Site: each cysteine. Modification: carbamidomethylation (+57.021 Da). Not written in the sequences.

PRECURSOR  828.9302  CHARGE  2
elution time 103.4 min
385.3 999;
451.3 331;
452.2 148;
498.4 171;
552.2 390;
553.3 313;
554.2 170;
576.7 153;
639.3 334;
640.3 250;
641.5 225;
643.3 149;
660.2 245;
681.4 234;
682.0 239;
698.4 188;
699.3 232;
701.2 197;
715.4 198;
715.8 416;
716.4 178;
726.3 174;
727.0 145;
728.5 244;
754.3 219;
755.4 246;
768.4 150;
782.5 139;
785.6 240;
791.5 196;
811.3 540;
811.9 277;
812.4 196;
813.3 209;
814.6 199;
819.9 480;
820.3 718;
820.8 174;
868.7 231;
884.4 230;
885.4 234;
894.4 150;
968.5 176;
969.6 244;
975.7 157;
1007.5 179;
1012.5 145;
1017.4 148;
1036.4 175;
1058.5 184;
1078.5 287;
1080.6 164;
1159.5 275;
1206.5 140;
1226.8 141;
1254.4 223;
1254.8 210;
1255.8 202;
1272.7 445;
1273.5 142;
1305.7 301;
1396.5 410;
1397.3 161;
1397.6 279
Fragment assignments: {"y3+": 385.3, "y4+": 498.4, "y6+": 728.5, "y8+": 969.6, "y10+": 1226.8, "b9+": 1058.5, "b10+": 1159.5, "b11+": 1272.7, "precursor-H2O++": 820.3, "b11+ M+1": 1273.5}
Best hit: MDALEQQLETIPLR
Confidence: 0.90
Molecular formula: C71H121N19O24S; Theoretical neutral mass: 1655.8553 Da; Precursor mass error: -5.7 ppm; Share of listed intensity explained: 22%; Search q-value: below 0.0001; Species: Prymnesium parvum

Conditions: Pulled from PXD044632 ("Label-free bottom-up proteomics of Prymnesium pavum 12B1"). The sample originates from Prymnesium parvum. The peptides result from digestion with trypsin. Spectra were recorded on Orbitrap Fusion using CID fragmentation. Fragment m/z values are accurate only to about 0.5.